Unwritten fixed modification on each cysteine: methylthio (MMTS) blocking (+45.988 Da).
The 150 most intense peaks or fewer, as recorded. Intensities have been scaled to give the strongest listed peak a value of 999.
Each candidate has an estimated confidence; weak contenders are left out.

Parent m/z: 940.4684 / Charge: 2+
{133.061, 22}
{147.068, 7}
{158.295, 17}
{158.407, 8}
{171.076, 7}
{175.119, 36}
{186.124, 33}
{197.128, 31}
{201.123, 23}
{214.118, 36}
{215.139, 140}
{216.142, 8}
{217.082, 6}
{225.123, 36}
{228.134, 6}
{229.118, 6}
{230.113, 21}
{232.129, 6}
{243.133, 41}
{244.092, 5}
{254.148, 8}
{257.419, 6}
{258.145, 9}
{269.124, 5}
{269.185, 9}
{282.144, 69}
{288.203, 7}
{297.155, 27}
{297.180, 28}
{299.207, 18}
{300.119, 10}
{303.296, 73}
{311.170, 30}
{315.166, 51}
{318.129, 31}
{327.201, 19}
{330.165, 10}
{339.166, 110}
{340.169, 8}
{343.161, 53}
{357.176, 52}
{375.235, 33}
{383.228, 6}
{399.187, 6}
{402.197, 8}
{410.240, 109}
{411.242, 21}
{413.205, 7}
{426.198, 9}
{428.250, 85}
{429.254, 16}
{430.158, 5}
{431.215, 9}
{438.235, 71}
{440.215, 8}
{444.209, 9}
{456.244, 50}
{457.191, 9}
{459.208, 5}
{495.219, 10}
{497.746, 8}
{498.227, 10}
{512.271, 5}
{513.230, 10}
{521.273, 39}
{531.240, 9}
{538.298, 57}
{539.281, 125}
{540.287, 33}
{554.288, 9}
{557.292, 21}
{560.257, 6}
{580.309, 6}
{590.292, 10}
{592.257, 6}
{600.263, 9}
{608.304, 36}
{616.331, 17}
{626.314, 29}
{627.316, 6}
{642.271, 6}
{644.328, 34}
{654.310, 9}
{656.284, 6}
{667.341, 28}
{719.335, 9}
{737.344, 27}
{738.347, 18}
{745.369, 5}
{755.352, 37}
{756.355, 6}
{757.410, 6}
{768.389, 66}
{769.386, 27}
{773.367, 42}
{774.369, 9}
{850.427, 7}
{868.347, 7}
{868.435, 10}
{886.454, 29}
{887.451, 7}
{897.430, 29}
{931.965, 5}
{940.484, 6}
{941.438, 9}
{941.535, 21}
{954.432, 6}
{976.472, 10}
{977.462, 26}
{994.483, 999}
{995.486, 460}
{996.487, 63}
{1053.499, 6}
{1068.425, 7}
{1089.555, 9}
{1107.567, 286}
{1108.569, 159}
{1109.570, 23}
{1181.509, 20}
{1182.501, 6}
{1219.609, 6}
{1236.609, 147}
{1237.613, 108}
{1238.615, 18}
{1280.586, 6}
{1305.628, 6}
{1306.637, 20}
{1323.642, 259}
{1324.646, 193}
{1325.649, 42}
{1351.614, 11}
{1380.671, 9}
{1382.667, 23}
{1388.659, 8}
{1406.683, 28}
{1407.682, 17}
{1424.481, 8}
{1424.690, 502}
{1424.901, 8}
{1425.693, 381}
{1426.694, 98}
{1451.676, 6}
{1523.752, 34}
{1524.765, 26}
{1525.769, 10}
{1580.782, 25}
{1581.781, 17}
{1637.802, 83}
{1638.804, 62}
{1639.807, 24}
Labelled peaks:
- 175.119: y1 +R
- 288.203: y2 +L
- 375.235: y3 +S
- 538.298: y4 +Y
- 667.341: y5 +E
- 768.389: y6 +T
- 897.430: y7 +E
- 994.483: y8 +P
- 497.746: y8^2
- 1107.567: y9 +L
- 554.288: y9^2
- 1236.609: y10 +E
- 1323.642: y11 +S
- 1424.690: y12 +T
- 1523.752: y13 +V
- 1580.782: y14 +G
- 1637.802: y15 +G
- 243.133: b2 +EI
- 357.176: b4 +GG
- 456.244: b5 +V
- 557.292: b6 +T
- 644.328: b7 +S
- 773.367: b8 +E
- 886.454: b9 +L
- 521.273: y4-NH3
- 976.472: y8-H2O
- 977.462: y8-NH3
- 1089.555: y9-H2O
- 1305.628: y11-H2O
- 1406.683: y12-H2O
- 225.123: b2-H2O
- 282.144: b3-H2O
- 339.166: b4-H2O
- 438.235: b5-H2O
- 539.281: b6-H2O
- 626.314: b7-H2O
- 755.352: b8-H2O
- 868.435: b9-H2O
- 215.139: a2
- 428.250: a5
- 616.331: a7
- 745.369: a8
- 201.123: int. VT
- 214.118: int. GGV
- 217.082: int. SE
- 228.134: int. IGG
- 258.145: int. GVT
- 300.119: int. TSE-H2O
- 315.166: int. GGVT
- 318.129: int. TSE
- 327.201: int. IGGV
- 330.165: int. SEL
- 431.215: int. TSEL
- 457.191: int. PETE
- 216.142: a2 M+1
- 340.169: b4-H2O M+1
- 429.254: a5 M+1
- 540.287: b6-H2O M+1
- 627.316: b7-H2O M+1
- 756.355: b8-H2O M+1
- 769.386: y6 M+1
- 774.369: b8 M+1
- 887.451: b9 M+1
- 995.486: y8 M+1
- 996.487: y8 M+2
- 1108.569: y9 M+1
- 1109.570: y9 M+2
- 1237.613: y10 M+1
- 1238.615: y10 M+2
- 1324.646: y11 M+1
- 1325.649: y11 M+2
- 1407.682: y12-H2O M+1
- 1425.693: y12 M+1
- 1426.694: y12 M+2
- 1524.765: y13 M+1
- 1525.769: y13 M+2
- 1581.781: y14 M+1
- 1638.804: y15 M+1
- 1639.807: y15 M+2
Call: EIGGVTSELPETEYSLR
How sure: firm
Other candidates: nothing close
Mods: none | Monoisotopic mass: 1878.9211 Da | Mass error: +0.6 ppm | Matched intensity: 85% | Source protein: MORC family CW-type zinc finger protein 4 (Morc4, Q8BMD7) | Observed mass: 1878.922 Da | Stretches of unproven order: E1-I2

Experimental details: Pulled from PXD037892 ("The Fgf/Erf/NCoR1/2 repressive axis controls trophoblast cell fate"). Organism(s): Mus musculus. The sample: strain: TSGFP trophoblast stem cell line; material: trophoblast stem cells; genotype: Tbl1x-3xFlag overexpression; treatment: PD0325901; dose: 3 µM; extract: anti-FLAG co-immunoprecipitation of nuclear extract, on-bead digest; method: Q Exactive HF. The digest was prepared with trypsin. Note that fragmentation was by HCD.